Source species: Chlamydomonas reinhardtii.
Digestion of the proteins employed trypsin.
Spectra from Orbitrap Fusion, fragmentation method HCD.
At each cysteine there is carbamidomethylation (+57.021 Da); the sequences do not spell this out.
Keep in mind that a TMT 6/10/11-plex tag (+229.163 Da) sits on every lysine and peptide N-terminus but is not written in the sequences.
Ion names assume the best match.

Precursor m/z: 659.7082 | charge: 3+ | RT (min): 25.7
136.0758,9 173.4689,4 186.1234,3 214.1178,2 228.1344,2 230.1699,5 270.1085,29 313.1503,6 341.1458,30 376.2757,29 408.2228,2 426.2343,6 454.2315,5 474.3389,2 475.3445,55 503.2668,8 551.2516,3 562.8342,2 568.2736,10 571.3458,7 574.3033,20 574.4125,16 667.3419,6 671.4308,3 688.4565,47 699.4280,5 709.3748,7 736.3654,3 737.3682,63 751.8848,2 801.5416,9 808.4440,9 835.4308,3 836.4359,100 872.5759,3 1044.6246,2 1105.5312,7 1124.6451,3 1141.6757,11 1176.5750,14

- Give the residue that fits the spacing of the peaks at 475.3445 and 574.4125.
  Observed difference: 99.0680. Matching residue: valine (V). Residue mass: 99.0684.

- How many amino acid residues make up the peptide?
  It contains 15 residues.

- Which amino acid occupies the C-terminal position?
  Lysine [K].

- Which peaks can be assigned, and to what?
  376.2757 y1+
475.3445 y2+
574.4125 y3+
688.4565 y4+
801.5416 y5+
872.5759 y6+
1044.6246 y8+
1141.6757 y9+
571.3458 y9++
503.2668 b3+
574.3033 b4+
737.3682 b5+
836.4359 b6+
1105.5312 b9+
1176.5750 b10+
671.4308 y4-NH3+
1124.6451 y9-NH3+
562.8342 y9-NH3++
709.3748 a5+
808.4440 a6+
186.1234 int(NV-CO)
214.1178 int(NV)
228.1344 int(IN)
270.1085 int(PGD)
341.1458 int(PGDA)
454.2315 int(PGDAI)
568.2736 int(PGDAIN)
136.0758 imm. Y
230.1699 tag ion

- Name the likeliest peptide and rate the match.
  {"SADAYVPGDAINVVK": "almost certain, 99%"}

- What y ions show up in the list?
  y1, y2, y3, y4, y5, y6, y8 and y9.

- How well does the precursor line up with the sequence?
  Error +2.2 ppm vs. calculated m/z 659.7068.

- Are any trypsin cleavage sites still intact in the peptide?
  None present.